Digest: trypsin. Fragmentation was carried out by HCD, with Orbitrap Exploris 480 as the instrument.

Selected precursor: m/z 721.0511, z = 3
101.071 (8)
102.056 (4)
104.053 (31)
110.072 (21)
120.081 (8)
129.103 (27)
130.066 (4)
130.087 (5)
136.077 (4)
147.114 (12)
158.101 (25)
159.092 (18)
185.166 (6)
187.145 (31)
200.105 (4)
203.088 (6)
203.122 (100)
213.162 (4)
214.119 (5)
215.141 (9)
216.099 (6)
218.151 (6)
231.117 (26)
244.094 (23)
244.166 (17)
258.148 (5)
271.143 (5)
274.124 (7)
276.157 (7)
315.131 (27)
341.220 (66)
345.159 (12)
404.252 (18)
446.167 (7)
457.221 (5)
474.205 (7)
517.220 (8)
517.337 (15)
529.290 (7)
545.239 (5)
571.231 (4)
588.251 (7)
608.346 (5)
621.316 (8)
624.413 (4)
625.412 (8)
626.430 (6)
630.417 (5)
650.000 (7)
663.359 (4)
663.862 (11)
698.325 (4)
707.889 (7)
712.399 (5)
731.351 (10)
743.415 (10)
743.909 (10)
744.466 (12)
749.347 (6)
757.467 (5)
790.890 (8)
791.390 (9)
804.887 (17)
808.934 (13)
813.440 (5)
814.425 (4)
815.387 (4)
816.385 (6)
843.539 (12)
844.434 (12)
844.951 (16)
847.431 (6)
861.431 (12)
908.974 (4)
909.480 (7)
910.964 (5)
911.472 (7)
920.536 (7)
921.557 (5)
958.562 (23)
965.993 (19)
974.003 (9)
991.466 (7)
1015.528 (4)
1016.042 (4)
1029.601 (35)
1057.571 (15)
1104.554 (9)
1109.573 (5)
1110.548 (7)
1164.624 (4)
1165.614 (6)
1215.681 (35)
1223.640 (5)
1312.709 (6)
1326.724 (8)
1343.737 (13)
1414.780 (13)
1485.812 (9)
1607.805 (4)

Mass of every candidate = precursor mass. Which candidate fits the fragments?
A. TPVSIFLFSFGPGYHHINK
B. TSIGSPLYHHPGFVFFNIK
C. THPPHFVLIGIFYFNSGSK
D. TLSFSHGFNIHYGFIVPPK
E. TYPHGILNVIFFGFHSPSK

Answer D: TLSFSHGFNIHYGFIVPPK.

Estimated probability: 99%
Identified fragments:
341.220  y3
187.145  a2
129.103  y1-H2O
110.072  imm H
244.166  y2
804.887  b14++
861.431  b15++
147.114  y1
731.351  b13++
215.141  b2
974.003  y17++
1104.554  b10
120.081  imm F
621.316  b11++
529.290  y9++
920.536  y8
707.889  y12-NH3++
911.472  b16++ 13C
991.466  b9
910.964  b16++
130.087  y1-NH3
757.467  y7
813.440  y14++
136.077  imm Y
Likely co-fragmented peptide: MVNEAMAAQWADVNIIKEK, charge 3, m/z 721.04; its peaks: b2 231.117, y2 276.157, b3 345.159, y3 404.252, b4 474.205, y4 517.337, b5 545.239, y5 630.417, y6 744.466, y7 843.539, y8 958.562, y9 1029.601, y10 1215.681, y11 1343.737, y12 1414.780, y13 1485.812